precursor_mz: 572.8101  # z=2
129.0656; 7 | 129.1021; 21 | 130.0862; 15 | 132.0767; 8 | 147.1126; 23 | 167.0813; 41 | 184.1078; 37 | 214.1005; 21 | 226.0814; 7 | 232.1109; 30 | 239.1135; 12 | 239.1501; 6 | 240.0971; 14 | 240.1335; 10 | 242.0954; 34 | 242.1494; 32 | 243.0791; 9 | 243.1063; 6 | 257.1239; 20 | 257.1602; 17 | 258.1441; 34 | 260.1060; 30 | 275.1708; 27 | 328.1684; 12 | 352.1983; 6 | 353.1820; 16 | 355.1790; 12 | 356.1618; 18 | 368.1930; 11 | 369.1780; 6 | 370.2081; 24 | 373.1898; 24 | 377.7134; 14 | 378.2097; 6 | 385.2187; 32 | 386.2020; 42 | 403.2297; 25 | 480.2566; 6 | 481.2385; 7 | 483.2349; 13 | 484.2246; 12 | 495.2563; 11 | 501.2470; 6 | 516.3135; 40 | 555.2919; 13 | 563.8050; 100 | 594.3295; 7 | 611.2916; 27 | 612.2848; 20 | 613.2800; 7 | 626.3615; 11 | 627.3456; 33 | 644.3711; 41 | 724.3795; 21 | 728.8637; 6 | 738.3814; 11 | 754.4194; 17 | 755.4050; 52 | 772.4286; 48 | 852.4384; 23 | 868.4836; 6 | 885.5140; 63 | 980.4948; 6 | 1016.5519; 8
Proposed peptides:
1. QMIQQIQQK | 0.99
Mods: none
Molecular formula: C48H85N15O15S
Mass error: -1.2 ppm
Intensity explained: 75%
Bonds covered: 8 of 8
From protein: Protein AF-17 (MLLT6, P55198)
Position in protein: 969-977
Fragment annotation: 147.11 y1, 275.17 y2, 403.23 y3, 516.31 y4, 644.37 y5, 772.43 y6, 885.51 y7, 1016.55 y8, 260.11 b2, 373.19 b3, 501.25 b4, 129.10 y1-H2O, 130.09 y1-NH3, 257.16 y2-H2O, 258.14 y2-NH3, 385.22 y3-H2O, 386.20 y3-NH3, 627.35 y5-NH3, 755.41 y6-NH3, 378.21 y6-NH3 2+, 868.48 y7-NH3, 242.10 b2-H2O, 243.08 b2-NH3, 355.18 b3-H2O, 356.16 b3-NH3, 483.23 b4-H2O, 484.22 b4-NH3, 611.29 b5-H2O, 612.28 b5-NH3, 724.38 b6-H2O, 852.44 b7-H2O, 980.49 b8-H2O, 232.11 a2, 563.81 precursor-H2O 2+, 242.15 internal IQ, 257.12 internal QQ, 370.21 internal IQQ

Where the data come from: The sample material stems from Homo sapiens. Dissociation method: HCD.